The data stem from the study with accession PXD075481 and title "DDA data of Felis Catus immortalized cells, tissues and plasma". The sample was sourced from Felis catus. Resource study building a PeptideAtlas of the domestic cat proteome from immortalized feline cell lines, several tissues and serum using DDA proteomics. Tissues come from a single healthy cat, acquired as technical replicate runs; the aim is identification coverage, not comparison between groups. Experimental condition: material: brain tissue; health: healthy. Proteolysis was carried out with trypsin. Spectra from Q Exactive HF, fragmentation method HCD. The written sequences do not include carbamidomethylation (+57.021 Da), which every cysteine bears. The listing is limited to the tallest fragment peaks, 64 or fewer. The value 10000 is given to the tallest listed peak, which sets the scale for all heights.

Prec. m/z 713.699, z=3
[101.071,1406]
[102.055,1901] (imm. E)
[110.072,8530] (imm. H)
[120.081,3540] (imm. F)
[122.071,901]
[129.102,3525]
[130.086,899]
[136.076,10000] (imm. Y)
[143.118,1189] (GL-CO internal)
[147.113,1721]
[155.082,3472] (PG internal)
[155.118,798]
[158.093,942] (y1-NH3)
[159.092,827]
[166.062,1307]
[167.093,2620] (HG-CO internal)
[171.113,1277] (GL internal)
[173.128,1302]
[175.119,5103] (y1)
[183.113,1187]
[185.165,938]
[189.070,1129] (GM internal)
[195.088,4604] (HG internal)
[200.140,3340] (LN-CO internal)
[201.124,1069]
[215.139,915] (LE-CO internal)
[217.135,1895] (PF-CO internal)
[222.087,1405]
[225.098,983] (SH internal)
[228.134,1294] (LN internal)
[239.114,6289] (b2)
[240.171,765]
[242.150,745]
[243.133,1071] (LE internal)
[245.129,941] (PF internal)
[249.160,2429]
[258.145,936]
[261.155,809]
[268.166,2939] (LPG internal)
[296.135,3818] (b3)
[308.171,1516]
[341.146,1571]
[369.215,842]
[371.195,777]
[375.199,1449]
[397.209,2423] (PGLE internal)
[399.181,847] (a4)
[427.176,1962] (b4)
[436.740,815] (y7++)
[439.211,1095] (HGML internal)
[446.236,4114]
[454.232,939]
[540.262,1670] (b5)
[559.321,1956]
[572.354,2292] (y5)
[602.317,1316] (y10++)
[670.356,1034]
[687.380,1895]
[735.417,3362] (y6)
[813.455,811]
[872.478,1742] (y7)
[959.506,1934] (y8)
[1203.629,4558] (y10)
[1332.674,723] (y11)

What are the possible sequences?
THGMLPGLEPFSHYALNVR
Est. probability: 99%
Close rivals: n/a

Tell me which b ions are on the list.
b2, b3, b4 and b5.

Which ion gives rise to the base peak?
The ion imm. Y accounts for m/z 136.076: the immonium ion of tyrosine.

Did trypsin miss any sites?
No missed sites.

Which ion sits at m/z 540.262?
That's b5 at m/z 540.262, in other words the first 5 residues (THGML), charge 1+.